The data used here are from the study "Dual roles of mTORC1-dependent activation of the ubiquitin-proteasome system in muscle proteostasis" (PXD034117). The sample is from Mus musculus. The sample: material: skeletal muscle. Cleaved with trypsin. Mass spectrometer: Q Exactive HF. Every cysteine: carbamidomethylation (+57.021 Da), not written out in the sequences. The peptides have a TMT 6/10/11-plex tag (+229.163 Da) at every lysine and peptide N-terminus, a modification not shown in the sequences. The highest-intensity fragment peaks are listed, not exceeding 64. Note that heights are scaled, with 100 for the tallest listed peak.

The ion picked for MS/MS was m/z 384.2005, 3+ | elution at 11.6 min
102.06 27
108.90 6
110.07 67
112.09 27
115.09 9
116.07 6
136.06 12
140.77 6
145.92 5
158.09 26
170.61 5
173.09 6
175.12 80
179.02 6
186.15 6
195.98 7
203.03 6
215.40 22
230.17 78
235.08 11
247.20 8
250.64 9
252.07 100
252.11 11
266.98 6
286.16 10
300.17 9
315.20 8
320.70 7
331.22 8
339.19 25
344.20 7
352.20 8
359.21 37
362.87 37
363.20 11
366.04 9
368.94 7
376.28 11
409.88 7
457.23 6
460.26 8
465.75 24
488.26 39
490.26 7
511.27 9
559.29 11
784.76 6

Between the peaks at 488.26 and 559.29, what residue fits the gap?
Between the peaks lies a gap of 71.03, matching alanine (A), for which the residue mass is 71.04.

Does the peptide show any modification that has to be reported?
Yes, it carries oxidation on M4.

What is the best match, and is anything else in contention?
EEAM(ox)NRR (high, 98%)

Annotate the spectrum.
102.06 = immonium E; 112.09 = immonium R-NH3; 158.09 = y_1-NH3+; 175.12 = y_1+; 230.17 = intact tag; 331.22 = y_2+; 359.21 = b_1+; 362.87 = parent-CH4SO+++; 460.26 = a_2+; 488.26 = b_2+; 559.29 = b_3+

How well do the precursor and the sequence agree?
The calculated value is m/z 384.1994, and the resulting error is +2.9 ppm.

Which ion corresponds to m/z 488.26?
The peak at m/z 488.26 is assigned to b_2+, which represents the first 2 residues (EE), charge 1+.

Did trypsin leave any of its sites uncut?
Cleavage did not occur after R6; the total is 1.

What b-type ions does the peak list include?
b1, b2 and b3.